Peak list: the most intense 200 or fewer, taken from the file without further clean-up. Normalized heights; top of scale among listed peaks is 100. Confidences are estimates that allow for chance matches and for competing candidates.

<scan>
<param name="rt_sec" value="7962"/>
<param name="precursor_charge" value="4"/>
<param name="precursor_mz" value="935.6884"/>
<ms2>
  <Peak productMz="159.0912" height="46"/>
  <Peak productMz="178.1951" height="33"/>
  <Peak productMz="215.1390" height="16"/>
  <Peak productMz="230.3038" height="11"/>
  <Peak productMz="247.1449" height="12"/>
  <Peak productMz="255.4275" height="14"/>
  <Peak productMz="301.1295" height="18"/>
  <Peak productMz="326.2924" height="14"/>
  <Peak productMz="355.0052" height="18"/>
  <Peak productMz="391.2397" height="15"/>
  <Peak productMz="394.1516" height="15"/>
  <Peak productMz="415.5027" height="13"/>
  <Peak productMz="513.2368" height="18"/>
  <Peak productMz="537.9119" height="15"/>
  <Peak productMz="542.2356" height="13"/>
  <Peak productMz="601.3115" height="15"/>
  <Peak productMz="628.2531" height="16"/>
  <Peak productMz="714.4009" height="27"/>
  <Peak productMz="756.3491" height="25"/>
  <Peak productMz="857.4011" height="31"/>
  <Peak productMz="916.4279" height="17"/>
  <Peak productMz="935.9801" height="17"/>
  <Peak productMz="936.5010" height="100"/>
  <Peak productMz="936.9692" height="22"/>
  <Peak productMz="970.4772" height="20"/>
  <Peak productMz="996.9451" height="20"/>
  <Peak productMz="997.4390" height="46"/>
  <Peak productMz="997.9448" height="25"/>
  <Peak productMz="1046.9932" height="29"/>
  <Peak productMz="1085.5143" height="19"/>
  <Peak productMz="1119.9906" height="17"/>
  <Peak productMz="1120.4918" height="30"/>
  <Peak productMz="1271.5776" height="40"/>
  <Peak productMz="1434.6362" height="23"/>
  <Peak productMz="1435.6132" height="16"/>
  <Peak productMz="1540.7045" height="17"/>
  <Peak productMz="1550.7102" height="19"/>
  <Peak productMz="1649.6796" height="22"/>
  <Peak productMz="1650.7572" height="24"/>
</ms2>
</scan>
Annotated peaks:
159.0912 immonium W
215.1390 b2
247.1449 internal FV
301.1295 internal NW
513.2368 y4
601.3115 b5
628.2531 y5
714.4009 b6
756.3491 y6
857.4011 y7
970.4772 y8
996.9451 y18^2
997.4390 y18^2+i
997.9448 y18^2+2i
1085.5143 y9
1119.9906 y20^2
1120.4918 y20^2+i
1271.5776 y11
1434.6362 y12
First choice: LTKEEILENWNMFVGSQATNYGEDLTKN[Deamidated]HDEL
Confidence: probable
Modified residues: deamidation on N28
Calculated monoisotopic mass: 3738.7359 Da
Mass error: -3.1 ppm
Matched intensity: 51%
From protein: Reticulocalbin-1 (RCN1, Q15293)
Taxon: Homo sapiens
Precursor neutral mass: 3738.724 Da
Order not fixed by the main ion series: L1-T2, K3-E5, L7-M12, F13-V14, G15-N20, G22-E23, H29-L32

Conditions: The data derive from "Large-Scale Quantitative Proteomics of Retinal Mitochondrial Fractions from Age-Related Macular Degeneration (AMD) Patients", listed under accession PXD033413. Taxon: Homo sapiens. Experimental condition: material: retinal pigment epithelium, organelle-enriched fraction; clinical group: early AMD (Minnesota Grading System stage 2). Peptides were generated by digestion with trypsin. Instrument = Orbitrap Fusion Lumos.